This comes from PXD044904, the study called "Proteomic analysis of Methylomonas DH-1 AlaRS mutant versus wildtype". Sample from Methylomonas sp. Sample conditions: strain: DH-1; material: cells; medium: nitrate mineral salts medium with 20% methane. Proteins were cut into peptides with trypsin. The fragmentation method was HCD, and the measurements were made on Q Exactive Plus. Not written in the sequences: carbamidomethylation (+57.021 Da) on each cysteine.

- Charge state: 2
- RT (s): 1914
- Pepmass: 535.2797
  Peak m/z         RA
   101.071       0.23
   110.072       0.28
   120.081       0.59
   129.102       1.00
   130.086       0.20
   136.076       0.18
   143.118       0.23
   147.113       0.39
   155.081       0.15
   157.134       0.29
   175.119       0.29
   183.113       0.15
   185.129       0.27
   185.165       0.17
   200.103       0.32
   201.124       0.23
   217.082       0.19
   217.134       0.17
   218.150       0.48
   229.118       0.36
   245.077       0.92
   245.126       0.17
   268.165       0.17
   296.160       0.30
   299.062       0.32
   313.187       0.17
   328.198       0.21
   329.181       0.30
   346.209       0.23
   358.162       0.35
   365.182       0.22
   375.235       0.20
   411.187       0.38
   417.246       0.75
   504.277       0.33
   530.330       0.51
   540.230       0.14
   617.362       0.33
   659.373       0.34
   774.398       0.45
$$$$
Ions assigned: {"147.11": "y1 +K", "218.15": "y2 +A", "346.21": "y3 +Q", "417.25": "y4 +A", "530.33": "y5 +L", "659.37": "y6 +E", "774.40": "y7 +D", "296.16": "b3 +[Gln->pyro-Glu]-QAL", "411.19": "b4 +D", "540.23": "b5 +E", "129.10": "y1-H2O", "130.09": "y1-NH3", "201.12": "y2-NH3", "328.20": "y3-H2O", "329.18": "y3-NH3", "155.08": "a2", "268.17": "a3", "313.19": "internal LAQ", "358.16": "internal LDE", "101.07": "Imm-Q"}
Interpretation: [Gln->pyro-Glu]-QALDELAQAK [99%]
Backbone bonds with an ion: 7 of 9
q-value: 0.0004
Measured neutral mass: 1068.545 Da
Residues whose order the peaks leave open: Q1-L3